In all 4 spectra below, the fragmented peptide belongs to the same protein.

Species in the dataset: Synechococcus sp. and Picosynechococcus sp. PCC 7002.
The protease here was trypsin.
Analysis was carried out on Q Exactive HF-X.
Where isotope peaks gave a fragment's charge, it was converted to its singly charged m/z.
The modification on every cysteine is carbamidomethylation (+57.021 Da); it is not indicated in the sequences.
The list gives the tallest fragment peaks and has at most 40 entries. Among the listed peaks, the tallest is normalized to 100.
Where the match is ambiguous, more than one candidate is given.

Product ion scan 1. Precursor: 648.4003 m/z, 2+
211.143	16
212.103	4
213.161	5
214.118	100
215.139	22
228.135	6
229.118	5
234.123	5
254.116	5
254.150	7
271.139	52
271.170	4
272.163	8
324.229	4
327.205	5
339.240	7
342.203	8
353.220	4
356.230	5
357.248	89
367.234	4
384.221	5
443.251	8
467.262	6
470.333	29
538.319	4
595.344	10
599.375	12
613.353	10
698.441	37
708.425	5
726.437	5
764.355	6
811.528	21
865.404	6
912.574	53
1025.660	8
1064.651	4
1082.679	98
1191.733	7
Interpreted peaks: 357.248 is y3 +PLK, 470.333 is y4 +L, 599.375 is y5 +E, 698.441 is y6 +V, 811.528 is y7 +I, 912.574 is y8 +T, 1025.660 is y9 +L, 1082.679 is y10 +G, 214.118 is b2 +NV, 271.139 is b3 +G, 384.221 is b4 +L, 339.240 is y3-H2O, 254.116 is b3-NH3, 467.262 is b5-H2O, 356.230 is a4, 211.143 is internal LP, 213.161 is internal IV, 215.139 is internal LT, 229.118 is internal VE, 324.229 is internal LPL, 342.203 is internal IVE, 443.251 is internal TIVE
Rank 1: NVGLTIVELPLK
Confidence in the match: 99%
Competing matches: none close

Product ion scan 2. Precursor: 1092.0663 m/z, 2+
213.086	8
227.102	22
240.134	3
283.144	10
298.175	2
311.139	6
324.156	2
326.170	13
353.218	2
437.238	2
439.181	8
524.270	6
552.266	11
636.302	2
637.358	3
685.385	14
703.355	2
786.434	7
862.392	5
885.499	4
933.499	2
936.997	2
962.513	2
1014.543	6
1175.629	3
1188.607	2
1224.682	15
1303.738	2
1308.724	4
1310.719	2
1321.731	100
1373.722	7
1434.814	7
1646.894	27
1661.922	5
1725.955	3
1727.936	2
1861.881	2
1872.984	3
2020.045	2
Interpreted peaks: 685.385 is y6, 786.434 is y7 +T, 885.499 is y8 +V, 1014.543 is y9 +E, 1224.682 is y11 +PI, 1321.731 is y12 +P, 1434.814 is y13 +L, 1646.894 is y15 +PD, 1872.984 is y17 +PE, 936.997 is y17 2+, 2020.045 is y18 +F, 311.139 is b2 +YF, 862.392 is b7, 283.144 is a2, 213.086 is internal PD, 227.102 is internal PE, 298.175 is internal VTP, 324.156 is internal PEP, 326.170 is internal PDL, 437.238 is internal PPIE, 439.181 is internal PEPD, 552.266 is internal PEPDL, 637.358 is internal PPIEVT
Rank 1: YFPEPDLPPIEVTPAQLEK
Confidence in the match: 99%
Competing matches: none close

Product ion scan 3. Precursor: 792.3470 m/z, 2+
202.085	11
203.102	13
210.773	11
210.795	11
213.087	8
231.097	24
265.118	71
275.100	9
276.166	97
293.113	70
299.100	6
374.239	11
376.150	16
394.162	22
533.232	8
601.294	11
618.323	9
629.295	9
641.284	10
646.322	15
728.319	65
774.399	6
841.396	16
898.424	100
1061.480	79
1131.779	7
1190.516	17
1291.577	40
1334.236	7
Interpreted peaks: 276.166 is y2 +TR, 641.284 is y5 +SYD, 728.319 is y6 +S, 841.396 is y7 +L, 898.424 is y8 +G, 1061.480 is y9 +Y, 1190.516 is y10 +E, 1291.577 is y11 +T, 293.113 is b2 +YE, 394.162 is b3 +T, 275.100 is b2-H2O, 376.150 is b3-H2O, 265.118 is a2, 203.102 is internal ET-CO, 213.087 is internal ET-H2O, 231.097 is internal ET
Rank 1: YETEYGLSSYDTR
Confidence in the match: 99%
Competing matches: none close

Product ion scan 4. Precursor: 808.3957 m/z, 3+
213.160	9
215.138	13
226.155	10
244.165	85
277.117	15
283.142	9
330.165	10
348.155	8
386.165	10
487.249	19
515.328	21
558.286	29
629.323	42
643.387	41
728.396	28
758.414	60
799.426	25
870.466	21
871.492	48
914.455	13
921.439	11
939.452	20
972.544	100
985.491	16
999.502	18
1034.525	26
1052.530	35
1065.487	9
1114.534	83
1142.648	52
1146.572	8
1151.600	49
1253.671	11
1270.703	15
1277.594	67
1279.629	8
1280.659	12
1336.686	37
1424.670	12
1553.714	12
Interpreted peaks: 244.165 is y2 +PK, 487.249 is y5 +GAD, 558.286 is y6 +A, 629.323 is y7 +A, 728.396 is y8 +V, 799.426 is y9 +A, 870.466 is y10 +A, 999.502 is y11 +E, 1146.572 is y12 +F, 213.160 is b2 +VL, 914.455 is b8, 985.491 is b9 +A, 1114.534 is b10 +E, 1277.594 is b11 +Y, 1424.670 is b12 +F, 1553.714 is b13 +E, 226.155 is y2-H2O, 215.138 is internal LT, 277.117 is internal FE, 330.165 is internal LTD, 348.155 is internal FEA
Rank 1: VLTDDRDVAEYFEAAVAAGADPK
Confidence in the match: 99%
Competing matches: none close

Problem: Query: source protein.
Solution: Aspartyl/glutamyl-tRNA(Asn/Gln) amidotransferase subunit B (gatB, B1XKN8, Picosynechococcus sp.).

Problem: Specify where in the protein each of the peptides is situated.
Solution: YFPEPDLPPIEVTPAQLEK (290-308), YETEYGLSSYDTR (324-336), VLTDDRDVAEYFEAAVAAGADPK (337-359), NVGLTIVELPLK (376-387).

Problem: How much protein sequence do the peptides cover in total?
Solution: Residues covered: 67; residues in the protein: 496; coverage: 14%.